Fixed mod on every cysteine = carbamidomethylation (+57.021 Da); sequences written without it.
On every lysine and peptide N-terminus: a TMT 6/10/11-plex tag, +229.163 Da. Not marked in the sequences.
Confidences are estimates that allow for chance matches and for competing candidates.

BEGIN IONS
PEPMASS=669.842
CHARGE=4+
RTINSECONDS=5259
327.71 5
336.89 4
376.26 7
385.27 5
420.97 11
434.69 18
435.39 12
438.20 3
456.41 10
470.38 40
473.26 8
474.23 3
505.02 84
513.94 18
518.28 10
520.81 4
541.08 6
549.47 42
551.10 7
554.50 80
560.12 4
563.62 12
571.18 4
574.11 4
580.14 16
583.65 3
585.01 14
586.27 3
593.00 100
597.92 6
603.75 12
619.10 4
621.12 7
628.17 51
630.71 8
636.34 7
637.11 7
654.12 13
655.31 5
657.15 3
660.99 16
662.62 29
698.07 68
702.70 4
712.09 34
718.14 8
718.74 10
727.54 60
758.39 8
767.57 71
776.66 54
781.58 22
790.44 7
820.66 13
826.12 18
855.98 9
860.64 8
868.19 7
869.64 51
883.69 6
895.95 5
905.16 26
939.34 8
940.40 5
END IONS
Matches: {"HAFSPVASVES[Phospho]ASGETLHSPK": "45%", "HAFSPVASVESAS[Phospho]GETLHSPK": "35%", "HAFSPVASVESASGETLHS[Phospho]PK": "10%", "HAFSPVAS[Phospho]VESASGETLHSPK": "5%"}
The peaks do not settle the modification site.
Organism: Mus musculus
Neutral mass: 2675.339 Da
Annotation under the best match: y1 376.26 | b6^2+ 434.69 | b2 438.20 | y6^2+ or y2-NH3 456.41 | b7^2+ 470.38 | y2 473.26 | y2 isotope 474.23 | b8^2+ 513.94 | y12^3+ or y13-H3PO4^3+ 518.28 | y8^2+ 549.47 | b9^2+ 563.62 | y14^3+ 580.14 | y9^2+ 593.00 | y15^3+ 603.75 | b10^2+ or y10^2+ 628.17 | b11-H3PO4^2+ 662.62 | b12-H3PO4^2+ or y18^3+ 698.07 | y11^2+ 712.09 | y12-H3PO4^2+ 727.54 | y12^2+ 776.66 | b13-H2O^2+ 781.58 | b13^2+ 790.44 | y14-H3PO4^2+ 820.66 | y13^2+ 826.12 | y15-H3PO4^2+ 855.98 | y14-H2O^2+ 860.64 | y14^2+ 869.64 | y15^2+ 905.16 | b7 939.34 | b7 isotope 940.40

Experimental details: Origin (species): Mus musculus. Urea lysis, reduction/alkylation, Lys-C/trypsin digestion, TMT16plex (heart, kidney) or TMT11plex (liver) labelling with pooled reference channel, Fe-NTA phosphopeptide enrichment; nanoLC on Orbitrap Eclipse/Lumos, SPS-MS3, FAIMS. Sample conditions: strain: Collaborative Cross strains (mixed in multiplex); material: liver; treatment: fasted 6 hours; extract: Fe-NTA phosphopeptide enrichment; multiplexed samples: male and female mice of 58 Collaborative Cross strains plus pooled reference. The digest was prepared with trypsin. Precursor fragmentation: CID. Fragments were measured at unit resolution, so match them within 0.5 m/z.